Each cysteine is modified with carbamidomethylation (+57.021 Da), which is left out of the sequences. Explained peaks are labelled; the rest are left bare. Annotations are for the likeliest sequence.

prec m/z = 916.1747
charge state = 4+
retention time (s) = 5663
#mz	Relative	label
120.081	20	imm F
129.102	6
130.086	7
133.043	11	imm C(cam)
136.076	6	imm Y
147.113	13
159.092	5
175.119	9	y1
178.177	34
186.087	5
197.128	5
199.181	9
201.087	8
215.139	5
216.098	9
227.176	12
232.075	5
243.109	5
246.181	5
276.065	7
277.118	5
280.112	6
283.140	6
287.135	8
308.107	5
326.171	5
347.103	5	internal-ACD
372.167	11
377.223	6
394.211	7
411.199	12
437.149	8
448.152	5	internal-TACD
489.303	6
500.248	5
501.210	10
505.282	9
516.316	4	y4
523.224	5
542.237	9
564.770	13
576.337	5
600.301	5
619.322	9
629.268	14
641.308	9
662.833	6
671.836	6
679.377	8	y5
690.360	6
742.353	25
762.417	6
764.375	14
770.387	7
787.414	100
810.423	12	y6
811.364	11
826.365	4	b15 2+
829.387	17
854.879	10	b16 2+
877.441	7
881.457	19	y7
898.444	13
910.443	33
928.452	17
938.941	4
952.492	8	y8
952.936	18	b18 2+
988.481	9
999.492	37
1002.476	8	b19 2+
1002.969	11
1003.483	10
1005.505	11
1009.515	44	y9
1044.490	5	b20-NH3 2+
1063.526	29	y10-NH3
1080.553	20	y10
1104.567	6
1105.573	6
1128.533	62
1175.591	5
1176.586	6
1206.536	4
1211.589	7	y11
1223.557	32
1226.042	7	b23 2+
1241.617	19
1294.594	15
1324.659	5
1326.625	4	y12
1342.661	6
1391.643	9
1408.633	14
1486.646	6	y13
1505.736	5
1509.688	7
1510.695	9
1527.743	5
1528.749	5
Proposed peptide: DEDKESTFGYVHGVSGPVVTACDMAGAAMYELVR [0.90]
Mods: only the fixed ones | Elemental formula: C157H241N41O54S3 | Calculated monoisotopic mass: 3660.6535 Da | Precursor mass error: +4.4 ppm | Explained intensity: 23% | Precursor neutral mass: 3660.670 Da | Residues whose order the peaks leave open: D1-S15, P17-V18, T20-A21, E31-V33

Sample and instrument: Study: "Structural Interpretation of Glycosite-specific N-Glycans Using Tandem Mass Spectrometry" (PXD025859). Experimental condition: organism: Mus musculus; material: brain; treatment: untreated; extract: MAX glycopeptide enrichment. The proteins were cleaved with trypsin. MS/MS on Orbitrap Fusion Lumos, fragmentation by HCD.